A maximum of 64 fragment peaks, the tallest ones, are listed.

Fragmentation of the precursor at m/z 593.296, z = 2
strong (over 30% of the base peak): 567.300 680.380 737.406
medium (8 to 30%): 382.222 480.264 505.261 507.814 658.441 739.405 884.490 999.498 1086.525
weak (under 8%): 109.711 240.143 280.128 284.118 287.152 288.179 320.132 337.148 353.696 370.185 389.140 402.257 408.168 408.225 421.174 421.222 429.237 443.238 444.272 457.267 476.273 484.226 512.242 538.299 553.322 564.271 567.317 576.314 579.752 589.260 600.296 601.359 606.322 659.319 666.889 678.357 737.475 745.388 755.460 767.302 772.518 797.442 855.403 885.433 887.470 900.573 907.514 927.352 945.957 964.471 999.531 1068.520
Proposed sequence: VSDFGLSAFSR
How sure: 99%
Mods: none
Elemental formula: C53H80N14O17
Theoretical neutral mass: 1184.5826 Da
Bonds covered: 7 of 10
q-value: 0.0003
Order not shown by the fragments: A8-R11
Assignments:
480.26 → y(4)+
567.30 → y(5)+
680.38 → y(6)+
737.41 → y(7)+
884.49 → y(8)+
999.50 → y(9)+
1068.52 → y(10)-H2O+
1086.53 → y(10)+

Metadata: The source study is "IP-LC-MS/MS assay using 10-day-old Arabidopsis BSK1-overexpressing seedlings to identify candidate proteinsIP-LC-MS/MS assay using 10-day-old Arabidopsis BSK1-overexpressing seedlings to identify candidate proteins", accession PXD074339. Organism(s): Arabidopsis thaliana. Sample details: material: seedlings; time: 10 days; extract: anti-GFP immunoprecipitation. Cleavage enzyme: trypsin. Instrument used: timsTOF Pro. Fragmentation used: CID.